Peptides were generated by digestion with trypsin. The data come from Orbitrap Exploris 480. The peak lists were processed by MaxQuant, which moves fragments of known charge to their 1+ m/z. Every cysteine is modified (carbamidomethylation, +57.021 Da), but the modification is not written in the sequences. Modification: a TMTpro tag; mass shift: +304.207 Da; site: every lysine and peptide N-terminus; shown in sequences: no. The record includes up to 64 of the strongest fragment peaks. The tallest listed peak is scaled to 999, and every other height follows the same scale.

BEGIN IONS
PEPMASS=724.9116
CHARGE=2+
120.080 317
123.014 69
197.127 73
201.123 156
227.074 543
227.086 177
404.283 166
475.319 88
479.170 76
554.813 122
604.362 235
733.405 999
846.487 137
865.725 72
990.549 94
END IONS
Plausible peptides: {"VAEELGSVDIL": 0.99}
Modified residues: only the fixed ones; Theoretical neutral mass: 1447.8095 Da; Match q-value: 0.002; Observed mass: 1447.809 Da; Termini: one end was not made by the enzyme; Order not shown by the fragments: G6-S7, V8-L11
Explained peaks: 404.28: b1 +V | 475.32: b2 +A | 604.36: b3 +E | 733.41: b4 +E | 846.49: b5 +L | 990.55: b7 +GS